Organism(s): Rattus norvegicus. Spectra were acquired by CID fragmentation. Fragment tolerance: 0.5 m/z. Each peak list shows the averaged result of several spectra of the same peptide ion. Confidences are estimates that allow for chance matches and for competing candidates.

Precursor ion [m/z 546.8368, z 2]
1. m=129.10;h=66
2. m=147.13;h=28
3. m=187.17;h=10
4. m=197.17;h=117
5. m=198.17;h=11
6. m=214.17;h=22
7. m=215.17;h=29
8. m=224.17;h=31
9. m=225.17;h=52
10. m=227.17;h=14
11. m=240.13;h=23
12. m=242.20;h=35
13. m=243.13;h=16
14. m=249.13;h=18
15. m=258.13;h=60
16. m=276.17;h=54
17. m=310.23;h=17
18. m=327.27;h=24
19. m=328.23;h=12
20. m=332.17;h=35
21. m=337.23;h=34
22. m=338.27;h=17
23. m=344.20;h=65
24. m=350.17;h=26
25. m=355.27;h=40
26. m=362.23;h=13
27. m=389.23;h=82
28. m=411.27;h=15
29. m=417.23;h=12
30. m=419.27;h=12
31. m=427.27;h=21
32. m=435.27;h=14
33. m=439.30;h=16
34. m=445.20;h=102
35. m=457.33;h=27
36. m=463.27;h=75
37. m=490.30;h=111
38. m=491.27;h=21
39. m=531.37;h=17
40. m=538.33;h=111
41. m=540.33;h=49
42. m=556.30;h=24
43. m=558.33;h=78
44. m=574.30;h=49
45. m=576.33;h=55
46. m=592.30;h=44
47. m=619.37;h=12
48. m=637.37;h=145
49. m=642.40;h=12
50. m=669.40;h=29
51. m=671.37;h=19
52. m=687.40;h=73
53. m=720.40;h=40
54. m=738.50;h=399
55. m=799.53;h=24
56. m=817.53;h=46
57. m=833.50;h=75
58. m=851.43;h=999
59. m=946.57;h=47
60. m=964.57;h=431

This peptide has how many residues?
A total of 9 residues.

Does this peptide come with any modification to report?
Nope.

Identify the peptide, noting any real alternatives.
KIITFTLEK [99%]

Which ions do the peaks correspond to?
y1-H2O 129.10
y1 147.13
a2 214.17
b2-H2O 224.17
b2-NH3 225.17
b2 242.20
y2-H2O 258.13
y2 276.17
a3 327.27
b3-H2O 337.23
b3 355.27
y3 389.23
y4 490.30
y4 13C 491.27
y5 637.37
b6-NH3 687.40
y6-H2O 720.40
y6 738.50
b7-H2O 799.53
b7 817.53
y7-H2O 833.50
y7 851.43
y8 964.57

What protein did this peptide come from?
Peroxisomal bifunctional enzyme (Ehhadh, P07896), residues 337 to 345.

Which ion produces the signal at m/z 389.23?
The ion y3 gives the peak at m/z 389.23; it corresponds to the last 3 residues (LEK), charge 1+.

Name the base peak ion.
You are looking at y7 at m/z 851.43, which corresponds to the last 7 residues (ITFTLEK), charge 1+.

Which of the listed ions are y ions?
y1, y2, y3, y4, y5, y6, y7 and y8.